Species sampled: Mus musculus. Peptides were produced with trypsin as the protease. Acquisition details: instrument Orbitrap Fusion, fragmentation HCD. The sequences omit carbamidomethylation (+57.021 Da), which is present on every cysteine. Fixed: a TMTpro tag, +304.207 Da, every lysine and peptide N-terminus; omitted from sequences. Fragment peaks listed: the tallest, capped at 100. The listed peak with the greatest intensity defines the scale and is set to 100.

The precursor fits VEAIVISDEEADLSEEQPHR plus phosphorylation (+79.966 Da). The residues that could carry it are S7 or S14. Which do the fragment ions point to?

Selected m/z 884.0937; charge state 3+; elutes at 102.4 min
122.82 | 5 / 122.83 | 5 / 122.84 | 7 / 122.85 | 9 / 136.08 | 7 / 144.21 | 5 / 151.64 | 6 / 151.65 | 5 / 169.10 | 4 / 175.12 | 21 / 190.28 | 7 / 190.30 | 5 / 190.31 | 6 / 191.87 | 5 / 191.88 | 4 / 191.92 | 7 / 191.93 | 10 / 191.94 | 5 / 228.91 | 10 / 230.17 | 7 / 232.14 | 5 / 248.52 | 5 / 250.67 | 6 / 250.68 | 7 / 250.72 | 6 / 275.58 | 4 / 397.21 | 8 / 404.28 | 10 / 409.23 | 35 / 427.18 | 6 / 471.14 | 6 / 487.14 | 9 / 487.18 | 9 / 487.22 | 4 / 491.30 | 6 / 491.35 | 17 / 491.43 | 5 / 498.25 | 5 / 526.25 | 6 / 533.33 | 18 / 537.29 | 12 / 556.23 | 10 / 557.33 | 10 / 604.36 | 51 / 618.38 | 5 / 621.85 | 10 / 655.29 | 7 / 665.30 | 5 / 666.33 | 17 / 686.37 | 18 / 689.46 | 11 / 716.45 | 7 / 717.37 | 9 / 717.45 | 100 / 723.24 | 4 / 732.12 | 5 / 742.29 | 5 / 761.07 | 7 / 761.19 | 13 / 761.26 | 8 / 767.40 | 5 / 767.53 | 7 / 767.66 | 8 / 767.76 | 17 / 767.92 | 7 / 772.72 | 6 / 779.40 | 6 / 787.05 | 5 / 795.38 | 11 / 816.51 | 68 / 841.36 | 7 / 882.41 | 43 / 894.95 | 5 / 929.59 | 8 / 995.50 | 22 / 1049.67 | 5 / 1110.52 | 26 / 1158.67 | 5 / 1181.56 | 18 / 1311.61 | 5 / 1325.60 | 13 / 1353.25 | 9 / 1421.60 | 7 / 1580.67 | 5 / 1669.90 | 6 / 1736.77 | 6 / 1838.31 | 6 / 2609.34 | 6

VEAIVIS[+79.9663]DEEADLSEEQPHR, modified at S7. Ion evidence (y7 at 882.41, y8 at 995.50 and y9 at 1110.52) fits S7, not S14.

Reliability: 0.99
Assignments:
mz,ion
175.12,y1
404.28,b1
409.23,y3
498.25,y8++
533.33,b2
537.29,y4
604.36,b3
666.33,y5
689.46,a4
717.45,b4
795.38,y6
816.51,b5
882.41,y7
929.59,b6
995.50,y8
1110.52,y9
1181.56,y10
1736.77,y15-H3PO4